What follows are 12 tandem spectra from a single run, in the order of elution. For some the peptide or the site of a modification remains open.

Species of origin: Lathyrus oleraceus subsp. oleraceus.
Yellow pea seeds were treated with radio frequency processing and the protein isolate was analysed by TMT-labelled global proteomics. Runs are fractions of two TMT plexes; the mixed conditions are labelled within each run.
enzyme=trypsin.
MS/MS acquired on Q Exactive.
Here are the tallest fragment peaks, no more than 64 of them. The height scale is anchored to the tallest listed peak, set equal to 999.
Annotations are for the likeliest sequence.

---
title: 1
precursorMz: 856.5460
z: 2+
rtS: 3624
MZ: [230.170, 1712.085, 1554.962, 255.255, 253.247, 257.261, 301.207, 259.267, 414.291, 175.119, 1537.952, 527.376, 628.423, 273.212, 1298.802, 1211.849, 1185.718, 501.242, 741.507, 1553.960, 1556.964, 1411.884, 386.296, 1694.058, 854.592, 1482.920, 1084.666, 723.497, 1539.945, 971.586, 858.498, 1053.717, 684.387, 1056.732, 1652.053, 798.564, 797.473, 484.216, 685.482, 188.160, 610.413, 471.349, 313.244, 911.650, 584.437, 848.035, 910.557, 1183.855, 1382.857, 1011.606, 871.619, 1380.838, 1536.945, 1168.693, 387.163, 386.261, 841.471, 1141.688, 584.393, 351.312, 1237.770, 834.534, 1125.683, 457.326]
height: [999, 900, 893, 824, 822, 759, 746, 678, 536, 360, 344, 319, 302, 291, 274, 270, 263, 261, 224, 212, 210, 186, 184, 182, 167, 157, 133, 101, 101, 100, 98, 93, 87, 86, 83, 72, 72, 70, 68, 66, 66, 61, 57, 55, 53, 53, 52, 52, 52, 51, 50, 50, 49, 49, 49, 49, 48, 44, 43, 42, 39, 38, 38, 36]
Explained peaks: no ion series assigned
Possible peptides: no confident match

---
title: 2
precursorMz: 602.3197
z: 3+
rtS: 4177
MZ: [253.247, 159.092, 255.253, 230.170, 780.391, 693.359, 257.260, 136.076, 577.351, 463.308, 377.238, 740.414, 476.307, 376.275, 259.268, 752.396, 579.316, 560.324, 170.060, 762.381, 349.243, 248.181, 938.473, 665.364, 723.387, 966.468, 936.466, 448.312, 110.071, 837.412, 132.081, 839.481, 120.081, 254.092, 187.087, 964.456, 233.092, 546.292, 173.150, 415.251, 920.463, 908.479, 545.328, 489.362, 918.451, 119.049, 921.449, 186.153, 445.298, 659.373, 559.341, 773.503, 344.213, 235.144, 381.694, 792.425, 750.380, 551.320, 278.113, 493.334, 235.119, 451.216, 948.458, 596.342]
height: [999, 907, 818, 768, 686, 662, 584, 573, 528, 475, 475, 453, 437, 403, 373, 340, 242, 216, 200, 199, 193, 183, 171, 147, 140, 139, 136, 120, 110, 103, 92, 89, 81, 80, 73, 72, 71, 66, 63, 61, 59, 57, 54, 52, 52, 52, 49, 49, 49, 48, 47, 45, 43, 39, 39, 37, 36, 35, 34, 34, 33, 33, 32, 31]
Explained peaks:
376.28 → y1 +K[+229.1629]
463.31 → y2 +S
577.35 → y3 +N
740.41 → y4 +Y
839.48 → y5 +V
377.24 → b1 +[+229.1629]-F
476.31 → b2 +V
579.32 → b3 +C
693.36 → b4 +N
780.39 → b5 +S
966.47 → b6 +W
445.30 → y2-H2O
559.34 → y3-H2O
560.32 → y3-NH3
723.39 → y4-NH3
762.38 → b5-H2O
948.46 → b6-H2O
349.24 → a1
448.31 → a2
551.32 → a3
665.36 → a4
752.40 → a5
938.47 → a6
278.11 → YN internal
120.08 → immonium F
136.08 → immonium Y
159.09 → immonium W
230.17 → cleaved tag
Possible peptides:
* [+229.1629]-FVCNSWVYNSK[+229.1629] - high, 90%

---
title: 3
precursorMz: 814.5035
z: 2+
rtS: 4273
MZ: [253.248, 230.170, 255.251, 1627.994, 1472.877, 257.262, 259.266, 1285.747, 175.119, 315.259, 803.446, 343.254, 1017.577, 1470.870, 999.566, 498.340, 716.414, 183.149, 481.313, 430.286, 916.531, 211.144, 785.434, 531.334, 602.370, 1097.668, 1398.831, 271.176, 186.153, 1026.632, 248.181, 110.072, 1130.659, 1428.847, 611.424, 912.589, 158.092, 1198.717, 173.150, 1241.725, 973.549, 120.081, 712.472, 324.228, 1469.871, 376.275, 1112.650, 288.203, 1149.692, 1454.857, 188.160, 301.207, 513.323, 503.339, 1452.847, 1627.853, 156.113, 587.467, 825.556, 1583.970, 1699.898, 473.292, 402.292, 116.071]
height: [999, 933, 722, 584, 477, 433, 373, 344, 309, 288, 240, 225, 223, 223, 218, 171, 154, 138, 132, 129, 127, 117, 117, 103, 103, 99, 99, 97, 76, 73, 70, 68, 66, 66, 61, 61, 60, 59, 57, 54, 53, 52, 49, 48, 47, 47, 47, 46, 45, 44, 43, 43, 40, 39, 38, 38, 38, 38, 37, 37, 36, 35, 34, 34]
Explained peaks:
175.12 → y1 +R
288.20 → y2 +L
498.34 → y4 +PI
611.42 → y5 +L
712.47 → y6 +T
825.56 → y7 +L
912.59 → y8 +S
1026.63 → y9 +N
1097.67 → y10 +A
1198.72 → y11 +T
1285.75 → y12 +S
343.25 → b1 +[+229.1629]-I
430.29 → b2 +S
531.33 → b3 +T
602.37 → b4 +A
716.41 → b5 +N
803.45 → b6 +S
916.53 → b7 +L
1017.58 → b8 +T
1130.66 → b9 +L
158.09 → y1-NH3
271.18 → y2-NH3
481.31 → y4-NH3
513.32 → b3-H2O
785.43 → b6-H2O
999.57 → b8-H2O
1112.65 → b9-H2O
315.26 → a1
402.29 → a2
503.34 → a3
1627.99 → prec
324.23 → LPI internal
230.17 → cleaved tag
Possible peptides:
* [+229.1629]-ISTANSLTLPILR - moderate, 75%
* something else - very low, 25%

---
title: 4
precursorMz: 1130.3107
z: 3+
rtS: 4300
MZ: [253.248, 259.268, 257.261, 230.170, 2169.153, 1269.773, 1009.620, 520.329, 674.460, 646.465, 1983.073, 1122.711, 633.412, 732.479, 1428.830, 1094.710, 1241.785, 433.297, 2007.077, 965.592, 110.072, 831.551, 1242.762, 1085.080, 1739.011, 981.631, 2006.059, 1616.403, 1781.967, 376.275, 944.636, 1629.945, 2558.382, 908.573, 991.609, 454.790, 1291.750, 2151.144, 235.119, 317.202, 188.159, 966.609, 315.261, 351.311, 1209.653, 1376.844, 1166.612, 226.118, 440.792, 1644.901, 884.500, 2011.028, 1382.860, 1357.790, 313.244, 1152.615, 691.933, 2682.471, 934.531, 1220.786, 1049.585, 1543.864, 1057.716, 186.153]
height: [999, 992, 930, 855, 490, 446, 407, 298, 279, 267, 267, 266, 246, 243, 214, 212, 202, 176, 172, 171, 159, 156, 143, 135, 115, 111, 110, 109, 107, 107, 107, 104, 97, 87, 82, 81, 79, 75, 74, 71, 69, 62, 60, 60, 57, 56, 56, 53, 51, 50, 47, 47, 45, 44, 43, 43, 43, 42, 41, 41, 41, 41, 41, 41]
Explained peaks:
376.28 → y1 +K[+229.1629]
433.30 → y2 +G
520.33 → y3 +S
633.41 → y4 +L
732.48 → y5 +V
831.55 → y6 +V
944.64 → y7 +L
1057.72 → y8 +I
1220.79 → y9 +Y
1357.79 → y10 +D[+21.9819]
1428.83 → y11 +A
1543.86 → y12 +D
1644.90 → y13 +T
1781.97 → y14 +H
2007.08 → y16 +PQ
317.20 → b1 +[+229.1629]-S
674.46 → b2 +K[+229.1629]
908.57 → b4 +PH
454.79 → b4^2+
1009.62 → b5 +T
1122.71 → b6 +I
1269.77 → b7 +F
1382.86 → b8 +L
691.93 → b8^2+
2169.15 → b15
1085.08 → b15^2+
1166.61 → b16^2+ +Y
2558.38 → b18 +IL
991.61 → b5-H2O
2151.14 → b15-H2O
646.47 → a2
981.63 → a5
1094.71 → a6
1241.79 → a7
226.12 → PQ internal
235.12 → PH internal
110.07 → immonium H
230.17 → cleaved tag
Possible peptides:
* [+229.1629]-SK[+229.1629]PHTIFLPQHTDADYILVVLSGK[+229.1629] plus a sodium ion in place of a proton (+21.982 Da), site not determined - high, 90%

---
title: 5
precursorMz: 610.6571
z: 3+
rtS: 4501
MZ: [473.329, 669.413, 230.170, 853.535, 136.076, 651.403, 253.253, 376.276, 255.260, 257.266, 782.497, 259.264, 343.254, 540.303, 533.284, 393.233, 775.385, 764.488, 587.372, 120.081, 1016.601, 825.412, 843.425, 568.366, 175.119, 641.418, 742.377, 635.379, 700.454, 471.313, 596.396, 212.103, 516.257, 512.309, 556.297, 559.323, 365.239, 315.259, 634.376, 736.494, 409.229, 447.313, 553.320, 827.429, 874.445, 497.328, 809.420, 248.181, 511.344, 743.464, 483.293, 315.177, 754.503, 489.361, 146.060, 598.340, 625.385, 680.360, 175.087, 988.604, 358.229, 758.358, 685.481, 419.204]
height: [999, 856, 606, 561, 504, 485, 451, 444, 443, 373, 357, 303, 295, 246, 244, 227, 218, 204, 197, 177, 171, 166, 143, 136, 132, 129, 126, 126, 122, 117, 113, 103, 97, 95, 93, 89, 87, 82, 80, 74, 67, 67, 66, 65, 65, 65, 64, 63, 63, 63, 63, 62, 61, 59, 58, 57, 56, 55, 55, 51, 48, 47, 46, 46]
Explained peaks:
175.12 → y1 +R
533.28 → y4 +PNF
775.39 → y6 +NQ
393.23 → b1 +[+229.1629]-Y
540.30 → b2 +F
742.38 → b3 +W[+15.9949]
843.43 → b4 +T
419.20 → y3-NH3
516.26 → y4-NH3
758.36 → y6-NH3
825.41 → b4-H2O
365.24 → a1
512.31 → a2
120.08 → immonium F
136.08 → immonium Y
230.17 → cleaved tag
Possible peptides:
* [+229.1629]-YFW[+15.9949]TLVNQPNFR - moderate, 75%
* something else - very low, 25%

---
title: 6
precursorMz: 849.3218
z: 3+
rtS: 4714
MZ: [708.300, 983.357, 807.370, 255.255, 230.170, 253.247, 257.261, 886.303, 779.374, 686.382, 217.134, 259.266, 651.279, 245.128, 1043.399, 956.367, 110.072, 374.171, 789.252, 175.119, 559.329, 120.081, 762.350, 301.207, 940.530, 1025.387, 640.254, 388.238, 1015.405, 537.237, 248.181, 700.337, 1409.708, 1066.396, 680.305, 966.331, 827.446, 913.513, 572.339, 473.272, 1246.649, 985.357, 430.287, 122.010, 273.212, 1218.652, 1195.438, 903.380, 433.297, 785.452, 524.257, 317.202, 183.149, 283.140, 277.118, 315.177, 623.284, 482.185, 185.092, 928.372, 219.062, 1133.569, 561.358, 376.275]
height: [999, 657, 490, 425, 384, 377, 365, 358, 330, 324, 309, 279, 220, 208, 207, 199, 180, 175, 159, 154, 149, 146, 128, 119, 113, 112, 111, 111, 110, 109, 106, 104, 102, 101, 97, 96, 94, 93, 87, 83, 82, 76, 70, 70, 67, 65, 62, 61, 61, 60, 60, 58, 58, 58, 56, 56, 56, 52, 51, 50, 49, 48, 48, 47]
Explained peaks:
175.12 → y1 +R
482.19 → y4 +SAC[+45.9877]
640.25 → y6 +GT
789.25 → y7 +C[+45.9877]
886.30 → y8 +P
983.36 → y9 +P
301.21 → b1 +[+229.1629]-A
388.24 → b2 +S
537.24 → b3 +C[+45.9877]
651.28 → b4 +N
708.30 → b5 +G
807.37 → b6 +V
956.37 → b7 +C[+45.9877]
1043.40 → b8 +S
966.33 → y9-NH3
1066.40 → y10-CH4SO
1195.44 → y11-CH4SO
1025.39 → b8-H2O
273.21 → a1
623.28 → a4
680.31 → a5
779.37 → a6
928.37 → a7
1015.41 → a8
185.09 → SP internal
217.13 → PF-CO internal
245.13 → PF internal
277.12 → FE internal
374.17 → PFE internal
120.08 → immonium F
230.17 → cleaved tag
Possible peptides:
* [+229.1629]-ASC[+45.9877]NGVC[+45.9877]SPFEM[+15.9949]PPC[+45.9877]GTSAC[+45.9877]R - moderate, 80%
* [+229.1629]-ASC[+45.9877]NGVC[+45.9877]SP[+15.9949]FEMPPC[+45.9877]GTSAC[+45.9877]R - very low, 10%

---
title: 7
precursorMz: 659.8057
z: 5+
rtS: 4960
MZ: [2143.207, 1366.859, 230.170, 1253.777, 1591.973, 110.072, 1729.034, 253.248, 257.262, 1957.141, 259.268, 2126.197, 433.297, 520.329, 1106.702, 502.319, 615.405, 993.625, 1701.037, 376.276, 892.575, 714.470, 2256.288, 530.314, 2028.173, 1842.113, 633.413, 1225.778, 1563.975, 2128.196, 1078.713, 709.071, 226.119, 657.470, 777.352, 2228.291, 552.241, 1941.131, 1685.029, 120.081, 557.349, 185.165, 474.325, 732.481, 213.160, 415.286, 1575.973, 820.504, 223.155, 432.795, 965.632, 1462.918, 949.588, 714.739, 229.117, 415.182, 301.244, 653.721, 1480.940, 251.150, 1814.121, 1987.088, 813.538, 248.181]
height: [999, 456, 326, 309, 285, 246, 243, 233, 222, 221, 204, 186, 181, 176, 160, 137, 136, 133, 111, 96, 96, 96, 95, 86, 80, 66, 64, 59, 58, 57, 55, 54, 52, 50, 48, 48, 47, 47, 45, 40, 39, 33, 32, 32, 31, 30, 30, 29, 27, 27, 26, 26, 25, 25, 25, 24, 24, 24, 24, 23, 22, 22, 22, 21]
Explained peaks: no ion series assigned
Possible peptides: no confident match

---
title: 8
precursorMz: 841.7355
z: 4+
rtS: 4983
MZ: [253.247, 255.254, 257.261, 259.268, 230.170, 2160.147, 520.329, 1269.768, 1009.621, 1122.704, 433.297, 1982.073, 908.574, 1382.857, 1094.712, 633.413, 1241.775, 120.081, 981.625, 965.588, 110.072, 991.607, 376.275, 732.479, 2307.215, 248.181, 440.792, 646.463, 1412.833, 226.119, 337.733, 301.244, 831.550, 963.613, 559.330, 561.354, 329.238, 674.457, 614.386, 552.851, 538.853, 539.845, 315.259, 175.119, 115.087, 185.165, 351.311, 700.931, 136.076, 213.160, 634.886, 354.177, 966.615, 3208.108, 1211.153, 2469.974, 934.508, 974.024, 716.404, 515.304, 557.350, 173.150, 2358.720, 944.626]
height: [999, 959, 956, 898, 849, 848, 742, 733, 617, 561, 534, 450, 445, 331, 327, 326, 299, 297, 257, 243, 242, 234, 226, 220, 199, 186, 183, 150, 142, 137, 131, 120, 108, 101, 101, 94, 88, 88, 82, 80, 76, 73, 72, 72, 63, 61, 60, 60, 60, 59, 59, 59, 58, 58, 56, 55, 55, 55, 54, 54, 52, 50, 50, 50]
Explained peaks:
376.28 → y1 +K[+229.1629]
433.30 → y2 +G
520.33 → y3 +S
633.41 → y4 +L
732.48 → y5 +V
831.55 → y6 +V
944.63 → y7 +L
1982.07 → y16
674.46 → b2 +[+229.1629]-SK[+229.1629]
337.73 → b2^2+
908.57 → b4 +PH
1009.62 → b5 +T
1122.70 → b6 +I
1269.77 → b7 +F
1382.86 → b8 +L
2160.15 → b15
2307.22 → b16 +F
934.51 → y15-NH3^2+
991.61 → b5-H2O
552.85 → b6-H2O^2+
646.46 → a2
981.63 → a5
1094.71 → a6
1241.78 → a7
185.17 → LV-CO internal
213.16 → LV internal
226.12 → PQ internal
354.18 → PQQ internal
110.07 → immonium H
120.08 → immonium F
230.17 → cleaved tag
Possible peptides:
* [+229.1629]-SK[+229.1629]PHTIFLPQQTDADFILVVLSGK[+229.1629], carrying a sodium ion in place of a proton (+21.982 Da) at an undetermined site - high, 90%

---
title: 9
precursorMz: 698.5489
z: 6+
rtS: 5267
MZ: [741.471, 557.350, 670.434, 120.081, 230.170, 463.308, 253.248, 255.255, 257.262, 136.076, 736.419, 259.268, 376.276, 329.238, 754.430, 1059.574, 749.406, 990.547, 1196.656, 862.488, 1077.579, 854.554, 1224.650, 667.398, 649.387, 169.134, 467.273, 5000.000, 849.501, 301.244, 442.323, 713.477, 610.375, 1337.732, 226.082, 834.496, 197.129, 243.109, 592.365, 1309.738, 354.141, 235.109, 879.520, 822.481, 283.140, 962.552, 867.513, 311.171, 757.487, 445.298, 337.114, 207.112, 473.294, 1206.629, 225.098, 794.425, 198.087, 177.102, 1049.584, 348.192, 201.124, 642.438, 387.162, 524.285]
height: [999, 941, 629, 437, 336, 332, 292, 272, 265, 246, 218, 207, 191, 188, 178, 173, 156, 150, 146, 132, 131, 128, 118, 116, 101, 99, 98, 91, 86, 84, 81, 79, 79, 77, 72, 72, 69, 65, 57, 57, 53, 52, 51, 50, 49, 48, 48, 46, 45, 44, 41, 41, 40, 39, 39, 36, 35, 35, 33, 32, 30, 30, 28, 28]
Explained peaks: no ion series assigned
Possible peptides: unassigned

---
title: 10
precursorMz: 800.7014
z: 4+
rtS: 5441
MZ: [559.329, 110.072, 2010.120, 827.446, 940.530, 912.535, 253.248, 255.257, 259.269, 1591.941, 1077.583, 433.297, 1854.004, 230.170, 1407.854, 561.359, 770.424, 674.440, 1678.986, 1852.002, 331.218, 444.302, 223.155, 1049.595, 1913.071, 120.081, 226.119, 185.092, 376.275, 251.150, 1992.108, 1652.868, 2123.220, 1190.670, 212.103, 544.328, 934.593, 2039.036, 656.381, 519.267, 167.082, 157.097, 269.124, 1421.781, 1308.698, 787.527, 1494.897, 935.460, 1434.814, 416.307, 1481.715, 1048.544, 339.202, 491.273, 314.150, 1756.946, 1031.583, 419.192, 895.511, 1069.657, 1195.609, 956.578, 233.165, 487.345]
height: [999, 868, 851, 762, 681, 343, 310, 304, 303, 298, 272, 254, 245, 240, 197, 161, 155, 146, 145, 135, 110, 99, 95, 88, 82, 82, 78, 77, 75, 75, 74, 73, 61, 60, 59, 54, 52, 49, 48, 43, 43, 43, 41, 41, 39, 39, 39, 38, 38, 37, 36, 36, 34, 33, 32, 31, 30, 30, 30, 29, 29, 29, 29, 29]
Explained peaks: no ion series assigned
Possible peptides: none found

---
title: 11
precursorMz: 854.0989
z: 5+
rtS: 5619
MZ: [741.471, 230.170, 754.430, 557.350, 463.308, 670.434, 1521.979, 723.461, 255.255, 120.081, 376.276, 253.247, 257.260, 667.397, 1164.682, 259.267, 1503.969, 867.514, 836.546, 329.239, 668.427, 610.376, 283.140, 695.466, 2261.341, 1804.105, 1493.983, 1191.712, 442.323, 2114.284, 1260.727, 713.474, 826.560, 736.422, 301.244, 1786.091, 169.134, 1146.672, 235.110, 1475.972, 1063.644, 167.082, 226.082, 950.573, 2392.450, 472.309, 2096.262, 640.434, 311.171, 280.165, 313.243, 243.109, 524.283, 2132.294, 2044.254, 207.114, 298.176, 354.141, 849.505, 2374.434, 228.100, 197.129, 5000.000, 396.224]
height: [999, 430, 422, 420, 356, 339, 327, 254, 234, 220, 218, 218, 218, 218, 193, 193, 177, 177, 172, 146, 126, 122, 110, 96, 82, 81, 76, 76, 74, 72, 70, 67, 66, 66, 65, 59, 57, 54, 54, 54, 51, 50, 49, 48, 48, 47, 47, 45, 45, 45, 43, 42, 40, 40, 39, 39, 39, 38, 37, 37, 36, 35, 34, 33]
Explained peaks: no ion series assigned
Possible peptides: unknown

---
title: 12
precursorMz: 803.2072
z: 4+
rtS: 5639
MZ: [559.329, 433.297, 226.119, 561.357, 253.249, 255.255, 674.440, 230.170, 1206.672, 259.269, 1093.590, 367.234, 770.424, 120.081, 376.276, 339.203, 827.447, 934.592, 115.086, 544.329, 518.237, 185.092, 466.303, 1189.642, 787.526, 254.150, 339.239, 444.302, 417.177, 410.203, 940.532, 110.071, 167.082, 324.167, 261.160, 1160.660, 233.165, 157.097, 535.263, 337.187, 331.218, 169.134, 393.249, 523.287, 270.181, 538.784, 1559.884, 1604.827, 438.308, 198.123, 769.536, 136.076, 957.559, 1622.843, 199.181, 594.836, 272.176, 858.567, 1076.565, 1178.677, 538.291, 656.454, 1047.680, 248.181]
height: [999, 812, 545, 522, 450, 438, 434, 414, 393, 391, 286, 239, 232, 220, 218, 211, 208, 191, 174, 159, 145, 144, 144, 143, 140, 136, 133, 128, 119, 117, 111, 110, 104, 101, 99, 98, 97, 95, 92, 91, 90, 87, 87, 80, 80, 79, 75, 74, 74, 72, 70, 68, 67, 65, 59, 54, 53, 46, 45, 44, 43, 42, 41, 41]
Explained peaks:
376.28 → y1 +K[+229.1629]
433.30 → y2 +G
561.36 → y3 +Q
674.44 → y4 +I
787.53 → y5 +I
934.59 → y6 +F
1047.68 → y7 +I
331.22 → b1 +[+229.1629]-T
444.30 → b2 +I
559.33 → b3 +D
770.42 → b5 +PN
827.45 → b6 +G
940.53 → b7 +L
1093.59 → b8 +H[+15.9949]
1206.67 → b9 +L
544.33 → y3-NH3
1076.57 → b8-NH3
538.29 → b8-H2O^2+
538.78 → b8-NH3^2+
1189.64 → b9-NH3
594.84 → b9-H2O^2+
1622.84 → b13-H2O
1178.68 → a9
157.10 → PS-CO internal
167.08 → PS-H2O internal
185.09 → PS internal
198.12 → PQ-CO internal
226.12 → PQ internal
233.17 → IF-CO internal
261.16 → IF internal
324.17 → GLH[+15.9949] internal
339.20 → PQL internal
410.20 → PSPQ internal
523.29 → PSPQL internal
535.26 → PNGLH[+15.9949] internal
110.07 → immonium H
120.08 → immonium F
136.08 → immonium Y
230.17 → cleaved tag
Possible peptides:
* [+229.1629]-TIDPNGLH[+15.9949]LPSYSPSPQLIFIIQGK[+229.1629] - high, 90%